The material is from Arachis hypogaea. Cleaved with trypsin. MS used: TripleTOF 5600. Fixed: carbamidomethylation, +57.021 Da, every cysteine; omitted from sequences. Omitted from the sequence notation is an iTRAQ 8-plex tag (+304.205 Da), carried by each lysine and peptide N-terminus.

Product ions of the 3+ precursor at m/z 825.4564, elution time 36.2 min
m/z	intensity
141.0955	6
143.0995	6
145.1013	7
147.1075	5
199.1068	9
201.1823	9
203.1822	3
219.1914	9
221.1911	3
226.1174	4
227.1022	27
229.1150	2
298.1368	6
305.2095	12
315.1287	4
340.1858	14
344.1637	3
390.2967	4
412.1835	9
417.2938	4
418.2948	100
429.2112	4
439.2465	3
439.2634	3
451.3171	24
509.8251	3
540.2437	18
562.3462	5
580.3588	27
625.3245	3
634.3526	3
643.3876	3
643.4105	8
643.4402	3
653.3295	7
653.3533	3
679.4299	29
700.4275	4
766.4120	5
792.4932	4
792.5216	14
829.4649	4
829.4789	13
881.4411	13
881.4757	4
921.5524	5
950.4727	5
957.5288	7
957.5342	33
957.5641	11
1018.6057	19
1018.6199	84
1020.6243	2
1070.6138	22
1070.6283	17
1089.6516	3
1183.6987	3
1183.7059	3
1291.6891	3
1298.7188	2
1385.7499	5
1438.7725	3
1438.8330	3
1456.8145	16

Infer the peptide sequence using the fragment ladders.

The 3+ precursor at m/z 825.4564 corresponds to a neutral mass of 2473.347 Da.

The y ladder begins at 19.018 (water plus a proton) and is read from the C-terminus:
y1 451.3171: +432.2993 = K(+304.21)
y2 580.3588: +129.0417 = E
y3 679.4299: +99.0711 = V
y4 792.5216: +113.0917 = L/I
y5 921.5524: +129.0308 = E
y6 1018.6057: +97.0533 = P
y7 1089.6516: +71.0459 = A
Gap from the last y ion to MH+: 1384.70 = a stretch of undetermined residues

b fragments, read from the N-terminus, starting with one proton (1.007):
b1 418.2948: +417.2875 = L/I with the terminal +304.21
b3 643.4105: +225.1157 = a gap that fits P + Q (order open)
b4 700.4275: +57.0170 = G
b5 829.4789: +129.0514 = E
b6 957.5288: +128.0499 = Q
b7 1070.6138: +113.0850 = L/I
b8 1183.6987: +113.0849 = L/I
b9 1298.7188: +115.0201 = D
b10 1385.7499: +87.0311 = S

These singly charged ions give only part of the sequence: L{225.1157}GEQLLDSAPELVEK. Read L as L or I.

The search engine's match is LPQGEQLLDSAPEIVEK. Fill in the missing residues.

The gap of 225.1157 is PQ, calculated 225.111.
Whole peptide: calculated 2473.389 Da, measured 2473.347.

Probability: 0.99
Peak identities: 418.2948 (b1+) | 679.4299 (y3+) | 227.1022 (int PE) | 580.3588 (y2+) | 451.3171 (y1+) | 1070.6138 (b7+) | 1018.6057 (y6+) | 540.2437 (int PQGEQ) | 1456.8145 (b11+) | 792.5216 (y4+) | 340.1858 (int PEI) | 829.4789 (b5+) | 305.2095 (whole tag) | 412.1835 (int PQGE) | 199.1068 (int PE-CO) | 643.4105 (b3+) | 957.5288 (b6+) | 298.1368 (int APE) | 562.3462 (y2-H2O+) | 921.5524 (y5+) | 1385.7499 (b10+) | 390.2967 (a1+) | 315.1287 (int QGE) | 700.4275 (b4+) | 226.1174 (int PQ) | 1183.6987 (b8+) | 1291.6891 (y9+) | 1438.7725 (b11-H2O+) | 1089.6516 (y7+) | 1298.7188 (b9+)